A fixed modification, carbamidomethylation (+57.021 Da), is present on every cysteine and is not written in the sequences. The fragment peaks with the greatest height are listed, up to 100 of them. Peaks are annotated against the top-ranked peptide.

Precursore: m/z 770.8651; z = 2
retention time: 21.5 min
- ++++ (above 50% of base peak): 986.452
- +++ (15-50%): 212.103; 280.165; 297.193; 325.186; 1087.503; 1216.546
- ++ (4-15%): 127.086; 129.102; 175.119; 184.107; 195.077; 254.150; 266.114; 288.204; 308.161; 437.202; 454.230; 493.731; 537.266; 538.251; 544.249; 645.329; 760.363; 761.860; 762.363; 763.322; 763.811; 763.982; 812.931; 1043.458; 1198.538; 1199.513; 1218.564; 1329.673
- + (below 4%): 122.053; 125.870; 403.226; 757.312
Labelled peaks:
y1 175.119
y2 288.204
y3 403.226
y5 645.329
y6 760.363
y8 986.452
y8++ 493.731
y9 1087.503
y9++ 544.249
y10 1216.546
b2 212.103
b3 325.186
b4 454.230
y10-H2O 1198.538
y10-NH3 1199.513
b2-NH3 195.077
b3-NH3 308.161
b4-NH3 437.202
b5-H2O 537.266
b5-NH3 538.251
a1 127.086
a2 184.107
a3 297.193
precursor-H2O++ 761.860
precursor-NH3++ 762.363
Rank 1: [+26.0157]-QGIETPEDQNDLR
Confidence: 65%
Measured neutral mass: 1539.716 Da

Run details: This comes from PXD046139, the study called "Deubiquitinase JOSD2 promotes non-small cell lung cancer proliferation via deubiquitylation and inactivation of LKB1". Material from Homo sapiens was analysed. Recorded for this sample: material: cell lysate affinity pull-down. Digest: trypsin. Tandem mass spectra were obtained on Q Exactive Plus by means of HCD fragmentation.